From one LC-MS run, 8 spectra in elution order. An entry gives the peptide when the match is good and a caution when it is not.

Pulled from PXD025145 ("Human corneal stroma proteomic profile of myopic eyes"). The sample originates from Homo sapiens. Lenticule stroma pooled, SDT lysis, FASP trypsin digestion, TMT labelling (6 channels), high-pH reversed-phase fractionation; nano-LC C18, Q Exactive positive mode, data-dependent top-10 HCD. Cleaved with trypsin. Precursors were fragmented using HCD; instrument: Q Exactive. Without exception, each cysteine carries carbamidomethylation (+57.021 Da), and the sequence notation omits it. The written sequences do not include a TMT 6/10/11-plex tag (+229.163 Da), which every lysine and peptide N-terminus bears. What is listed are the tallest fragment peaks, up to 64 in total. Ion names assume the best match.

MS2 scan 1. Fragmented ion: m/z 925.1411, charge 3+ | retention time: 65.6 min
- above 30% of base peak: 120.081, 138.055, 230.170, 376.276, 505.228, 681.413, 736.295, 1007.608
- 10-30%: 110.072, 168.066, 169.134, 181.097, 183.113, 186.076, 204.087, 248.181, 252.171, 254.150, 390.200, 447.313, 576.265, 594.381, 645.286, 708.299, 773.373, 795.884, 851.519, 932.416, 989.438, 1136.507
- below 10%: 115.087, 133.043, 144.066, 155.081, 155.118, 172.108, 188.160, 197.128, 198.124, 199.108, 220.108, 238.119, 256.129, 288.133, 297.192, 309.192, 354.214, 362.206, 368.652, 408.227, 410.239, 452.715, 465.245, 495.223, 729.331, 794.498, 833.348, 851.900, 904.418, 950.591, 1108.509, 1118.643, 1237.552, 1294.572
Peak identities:
y1 +K 376.276
y2 +A 447.313
y3 +F 594.381
y4 +S 681.413
y5 +I 794.498
y6 +G 851.519
y7 +V 950.591
y8 +G 1007.608
b1 +C 390.200
b2 +D 505.228
b3 +A 576.265
b4 +C 736.295
b5 +P 833.348
b6 +V 932.416
b7 +G 989.438
b8 +F 1136.507
b9 +T 1237.552
b10 +G 1294.572
y9-NH3 1118.643
a1 362.206
a4 708.299
a6 904.418
a8 1108.509
int. GP 155.081
int. PV-CO 169.134
int. PV 197.128
int. TGP-H2O 238.119
int. PVG 254.150
int. TGP 256.129
imm. F 120.081
imm. C(cam) 133.043
tag ion 230.170
Proposed peptide: CDACPVGFTGPM[Oxidation]VQGVGISFAK picked at isotope +1 (0.70) or CDACPVGFTGP[Oxidation]MVQGVGISFAK picked at isotope +1 (0.30)

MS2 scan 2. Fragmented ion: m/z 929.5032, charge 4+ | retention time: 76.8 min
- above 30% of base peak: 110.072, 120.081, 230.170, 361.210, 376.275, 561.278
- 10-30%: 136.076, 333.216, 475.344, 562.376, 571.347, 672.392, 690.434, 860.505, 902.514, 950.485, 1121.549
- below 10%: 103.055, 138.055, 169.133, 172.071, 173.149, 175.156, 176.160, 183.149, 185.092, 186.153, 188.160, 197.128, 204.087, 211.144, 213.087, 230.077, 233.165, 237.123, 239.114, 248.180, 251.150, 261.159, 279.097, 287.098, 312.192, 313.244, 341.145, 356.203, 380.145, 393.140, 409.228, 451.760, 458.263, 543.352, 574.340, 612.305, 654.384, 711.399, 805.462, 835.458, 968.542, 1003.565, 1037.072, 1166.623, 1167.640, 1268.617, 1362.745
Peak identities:
y1 +K 376.275
y2 +V 475.344
y3 +S 562.376
y4 +Q 690.434
y5 +D 805.462
y6 +P 902.514
y6++ 451.760
y7 +T 1003.565
y8 +Y 1166.623
y10 +PV 1362.745
y11++ +K 860.505
y13++ +TD 968.542
y14++ +H 1037.072
b1 +M 361.210
b2 +P 458.263
b3 +I 571.347
b4 +T 672.392
b5 +Y 835.458
b6 +D 950.485
b8 +NG 1121.549
b9 +F 1268.617
b4-H2O 654.384
a1 333.216
a3 543.352
int. PV-CO 169.133
int. NG 172.071
int. PI-CO 183.149
int. PD-CO 185.092
int. PV 197.128
int. PI 211.144
int. PD 213.087
int. DN 230.077
int. FL-CO 233.165
int. HT 239.114
int. IH 251.150
int. FL 261.159
int. YD 279.097
int. DNG 287.098
int. PIT 312.192
int. PDQ 341.145
int. TYD 380.145
int. YDN 393.140
int. TDK 574.340
int. HTDK 711.399
imm. H 110.072
imm. F 120.081
imm. Y 136.076
tag ion 230.170
Proposed peptide: MPITYDNGFLFIHTDKPVYTPDQSVK picked at isotope +1 (0.99)
PTMs: only the fixed ones; Chemical formula: C164[13C]12H268N35[15N]3O47S; Cleavages seen: 20 of 25

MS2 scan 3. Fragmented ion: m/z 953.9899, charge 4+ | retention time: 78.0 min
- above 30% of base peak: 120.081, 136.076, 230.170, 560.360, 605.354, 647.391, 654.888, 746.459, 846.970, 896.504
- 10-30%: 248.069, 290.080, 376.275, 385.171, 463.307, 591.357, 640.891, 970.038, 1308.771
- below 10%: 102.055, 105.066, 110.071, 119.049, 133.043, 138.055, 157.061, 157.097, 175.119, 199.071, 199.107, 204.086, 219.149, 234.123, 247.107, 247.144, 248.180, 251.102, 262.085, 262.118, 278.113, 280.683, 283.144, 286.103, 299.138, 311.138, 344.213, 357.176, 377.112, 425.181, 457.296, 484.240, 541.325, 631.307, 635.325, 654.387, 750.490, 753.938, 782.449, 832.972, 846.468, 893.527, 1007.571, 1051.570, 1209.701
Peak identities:
y1 +K 376.275
y2 +S 463.307
y3 +P 560.360
y3++ 280.683
y4 +S 647.391
y5 +V 746.459
y6 +F 893.527
y7 +N 1007.571
b2 +YK 750.490
b5++ +PFS 541.325
b6 +Q 1209.701
b6++ 605.354
b7 +V 1308.771
b7++ 654.888
b9++ +PT 753.938
b10++ +G 782.449
b11++ +E 846.970
b12++ +V 896.504
b13++ +F 970.038
b14++ +Y 1051.570
int. PT 199.107
int. VF-CO 219.149
int. NF-CO 234.123
int. VF 247.144
int. SC 248.069
int. YS 251.102
int. CE-CO 262.085
int. NF 262.118
int. YN 278.113
int. FY-CO 283.144
int. CE 290.080
int. FY 311.138
int. SCE 377.112
int. PTGE 385.171
int. YNF 425.181
int. PTGEV 484.240
int. PTGEVF 631.307
imm. E 102.055
imm. F 120.081
imm. C(cam) 133.043
imm. Y 136.076
tag ion 230.170
Proposed peptide: YKPFSQVPTGEVFYYSCEYNFVSPSK picked at isotope +2 (0.99)
PTMs: only the fixed ones; Chemical formula: C171[13C]12H263N34[15N]3O49S; Cleavages seen: 17 of 25

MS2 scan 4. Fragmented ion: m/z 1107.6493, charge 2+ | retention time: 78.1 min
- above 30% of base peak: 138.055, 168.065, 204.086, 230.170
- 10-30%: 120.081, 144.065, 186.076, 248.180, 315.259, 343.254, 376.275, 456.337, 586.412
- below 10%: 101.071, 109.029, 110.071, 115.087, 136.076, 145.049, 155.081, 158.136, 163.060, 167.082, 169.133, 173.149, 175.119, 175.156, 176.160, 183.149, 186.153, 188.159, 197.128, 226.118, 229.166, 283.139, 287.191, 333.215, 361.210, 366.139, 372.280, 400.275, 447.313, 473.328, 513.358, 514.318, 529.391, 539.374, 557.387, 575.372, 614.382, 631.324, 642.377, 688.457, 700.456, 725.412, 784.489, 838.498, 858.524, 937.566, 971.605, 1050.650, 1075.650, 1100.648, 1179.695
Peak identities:
y1 +K 376.275
y3 +PL 586.412
y4 +N 700.456
y6 +GT 858.524
y7 +L 971.605
y8 +E 1100.648
b1 +G 287.191
b2 +L 400.275
b3 +N 514.318
b4 +Q 642.377
b5-CH4SO 725.412
b6-CH4SO 838.498
b7-CH4SO 937.566
b8-CH4SO 1050.650
b9-CH4SO 1179.695
a2 372.280
a4 614.382
precursor-CH4SO++ 1075.650
imm. Q 101.071
tag ion 230.170
Proposed peptide: GLNQM[Oxidation]IVIELGTNPLK (0.90)
PTMs: oxidation on M5; Chemical formula: C93[13C]8H174N22[15N]2O28S; Cleavages seen: 10 of 15; Cleavage: one end was not made by the enzyme

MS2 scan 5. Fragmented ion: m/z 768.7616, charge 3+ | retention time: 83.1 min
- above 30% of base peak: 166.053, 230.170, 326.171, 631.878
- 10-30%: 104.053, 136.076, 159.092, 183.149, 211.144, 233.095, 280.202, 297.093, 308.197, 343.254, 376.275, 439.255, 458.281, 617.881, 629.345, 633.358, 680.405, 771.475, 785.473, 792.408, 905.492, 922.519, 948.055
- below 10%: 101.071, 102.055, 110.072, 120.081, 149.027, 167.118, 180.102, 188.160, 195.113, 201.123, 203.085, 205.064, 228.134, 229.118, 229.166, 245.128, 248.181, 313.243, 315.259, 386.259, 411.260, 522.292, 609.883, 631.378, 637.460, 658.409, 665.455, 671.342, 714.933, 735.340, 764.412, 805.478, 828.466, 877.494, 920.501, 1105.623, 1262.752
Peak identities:
y1 +M[Oxidation] 166.053
y2 +M 297.093
y6 735.340
b1 +L 343.254
b2 +D 458.281
b4 +GN 629.345
b5 +Y 792.408
b6 +L 905.492
b7 +K 1262.752
b7++ 631.878
b8++ +P 680.405
b10++ +PI 785.473
b13++ +PLD 948.055
y1-CH4SO 102.055
y2-CH4SO 233.095
y6-CH4SO 671.342
a1 315.259
a5 764.412
a6 877.494
int. PPI 308.197
int. PLD 326.171
int. IPLD 439.255
int. PPIPLD 633.358
int. LKPP 665.455
imm. M 104.053
imm. Y 136.076
tag ion 230.170
Proposed peptide: LDGNYLKPPIPLDLMM[Oxidation] (0.98)
PTMs: oxidation on M16; Chemical formula: C100[13C]8H176N20[15N]2O28S2; Cleavages seen: 11 of 15; Cleavage: one end was not made by the enzyme

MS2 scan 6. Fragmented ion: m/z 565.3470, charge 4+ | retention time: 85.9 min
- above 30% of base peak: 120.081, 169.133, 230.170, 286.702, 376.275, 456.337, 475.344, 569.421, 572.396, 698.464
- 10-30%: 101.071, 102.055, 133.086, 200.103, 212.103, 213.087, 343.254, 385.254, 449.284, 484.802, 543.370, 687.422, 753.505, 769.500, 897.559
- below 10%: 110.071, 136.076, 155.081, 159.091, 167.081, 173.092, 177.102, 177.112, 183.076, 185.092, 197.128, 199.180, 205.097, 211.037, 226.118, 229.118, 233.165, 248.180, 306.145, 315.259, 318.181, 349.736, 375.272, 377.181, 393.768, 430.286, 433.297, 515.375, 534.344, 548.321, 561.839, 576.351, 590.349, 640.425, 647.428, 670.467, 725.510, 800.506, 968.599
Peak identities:
y1 +K 376.275
y2 +V 475.344
y3 +P 572.396
y3++ 286.702
y4 +D 687.422
y5 +L 800.506
b1 +L 343.254
b2 +L 456.337
b3 +L 569.421
b4 +E 698.464
b5 +A 769.500
b6 +Q 897.559
b7 +A 968.599
a1 315.259
a4 670.467
int. AT-H2O 155.081
int. PV-CO 169.133
int. AT 173.092
int. GF-CO 177.102
int. DP-CO 185.092
int. PV 197.128
int. AQ 200.103
int. GF 205.097
int. DP 213.087
int. LD 229.118
int. TGF 306.145
int. GFL 318.181
int. ATGF 377.181
imm. Q 101.071
imm. E 102.055
imm. F 120.081
tag ion 230.170
Proposed peptide: LLLEAQAATGFLLDPVK picked at isotope +1 (0.99)
PTMs: only the fixed ones; Chemical formula: C100[13C]8H179N21[15N]2O28; Cleavages seen: 12 of 16

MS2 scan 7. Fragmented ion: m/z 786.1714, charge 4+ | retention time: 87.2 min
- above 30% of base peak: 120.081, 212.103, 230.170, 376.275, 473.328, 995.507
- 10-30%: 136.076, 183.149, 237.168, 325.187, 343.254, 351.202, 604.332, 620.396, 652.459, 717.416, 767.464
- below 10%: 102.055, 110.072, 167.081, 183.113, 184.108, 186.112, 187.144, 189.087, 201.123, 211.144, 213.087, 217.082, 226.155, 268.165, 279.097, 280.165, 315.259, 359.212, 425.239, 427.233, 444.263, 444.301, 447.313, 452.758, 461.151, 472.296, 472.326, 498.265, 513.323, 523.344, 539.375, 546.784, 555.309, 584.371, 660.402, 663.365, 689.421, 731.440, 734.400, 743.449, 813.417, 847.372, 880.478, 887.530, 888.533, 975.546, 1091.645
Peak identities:
y1 +K 376.275
y2 +P 473.328
y2++ 237.168
y3 +F 620.396
y4 +F 767.464
y7 +PNL 1091.645
b1 +I 343.254
b2 +T 444.301
b3 +C 604.332
b4 +I 717.416
b5 +Y 880.478
b6 +D 995.507
a1 315.259
a4 689.421
int. IS-H2O 183.113
int. PL-CO 183.149
int. PN-CO 184.108
int. SE-CO 189.087
int. IS 201.123
int. PL 211.144
int. PN 212.103
int. DP 213.087
int. SE 217.082
int. PLG 268.165
int. YD 279.097
int. LPN 325.187
int. SEED 461.151
imm. E 102.055
imm. F 120.081
imm. Y 136.076
tag ion 230.170
Proposed peptide: ITCIYDPLGTISEEDLPNLFFPK picked at isotope +1 (0.99)
PTMs: only the fixed ones; Chemical formula: C140[13C]8H228N28[15N]2O42S; Cleavages seen: 11 of 22

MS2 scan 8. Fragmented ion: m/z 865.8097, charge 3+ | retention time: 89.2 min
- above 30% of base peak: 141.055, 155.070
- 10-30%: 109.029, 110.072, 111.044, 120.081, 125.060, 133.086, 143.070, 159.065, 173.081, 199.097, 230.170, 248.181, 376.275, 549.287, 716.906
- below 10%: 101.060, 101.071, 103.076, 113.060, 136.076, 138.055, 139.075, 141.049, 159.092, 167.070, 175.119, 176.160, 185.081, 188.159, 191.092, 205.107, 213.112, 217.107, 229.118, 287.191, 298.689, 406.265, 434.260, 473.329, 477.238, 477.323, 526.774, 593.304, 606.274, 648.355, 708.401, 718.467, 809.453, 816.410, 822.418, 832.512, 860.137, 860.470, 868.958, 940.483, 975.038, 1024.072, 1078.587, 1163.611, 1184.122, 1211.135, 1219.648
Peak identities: -
Proposed peptide: no confident match